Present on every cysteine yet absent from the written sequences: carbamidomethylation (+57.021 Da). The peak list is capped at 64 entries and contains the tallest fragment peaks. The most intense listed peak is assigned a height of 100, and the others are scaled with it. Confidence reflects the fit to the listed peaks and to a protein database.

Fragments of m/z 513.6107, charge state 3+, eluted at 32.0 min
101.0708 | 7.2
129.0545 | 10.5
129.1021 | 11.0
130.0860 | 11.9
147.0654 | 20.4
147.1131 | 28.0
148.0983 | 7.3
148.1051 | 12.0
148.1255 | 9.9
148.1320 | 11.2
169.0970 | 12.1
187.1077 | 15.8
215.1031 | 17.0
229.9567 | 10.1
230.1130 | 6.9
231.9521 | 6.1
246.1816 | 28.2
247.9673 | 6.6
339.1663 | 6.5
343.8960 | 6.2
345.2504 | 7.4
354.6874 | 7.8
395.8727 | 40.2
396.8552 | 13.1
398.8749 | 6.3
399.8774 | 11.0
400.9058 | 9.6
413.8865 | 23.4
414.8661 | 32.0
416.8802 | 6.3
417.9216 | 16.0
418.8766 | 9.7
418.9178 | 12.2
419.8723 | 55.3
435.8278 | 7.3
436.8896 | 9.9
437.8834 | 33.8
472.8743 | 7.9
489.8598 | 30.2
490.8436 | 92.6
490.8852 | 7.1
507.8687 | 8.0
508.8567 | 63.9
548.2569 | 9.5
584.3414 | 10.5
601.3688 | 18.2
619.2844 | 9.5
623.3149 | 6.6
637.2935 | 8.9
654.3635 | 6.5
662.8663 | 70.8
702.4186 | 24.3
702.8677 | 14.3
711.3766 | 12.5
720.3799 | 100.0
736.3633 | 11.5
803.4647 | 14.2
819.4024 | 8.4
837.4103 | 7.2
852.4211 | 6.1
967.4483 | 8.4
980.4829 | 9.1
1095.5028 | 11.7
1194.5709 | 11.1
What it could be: {"VDTRYTTTQQVVK": "99%"}
Mass error: +0.2 ppm | Share of listed intensity explained: 37% | Bonds covered: 8 of 12 | Protein's organism: Homo sapiens | Precursor neutral mass: 1537.810 Da
Fragment annotation:
y12^2: 720.3799
y11^2: 662.8663
y2: 246.1816
y1: 147.1131
y6: 702.4186
y5: 601.3688
b2: 215.1031
a2: 187.1077
y7: 803.4647
y12-H2O^2: 711.3766
y1-NH3: 130.0860
b6: 736.3633
b10: 1194.5709
y1-H2O: 129.1021
y5-NH3: 584.3414
b7-H2O: 819.4024
y3: 345.2504
imm. Q: 101.0708
b7: 837.4103

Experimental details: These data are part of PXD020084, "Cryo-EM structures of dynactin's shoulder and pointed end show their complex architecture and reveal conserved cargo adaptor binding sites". In terms of species, the sample is from Homo sapiens. The proteins were cleaved with trypsin. The mass spectrometer was Orbitrap Fusion Lumos.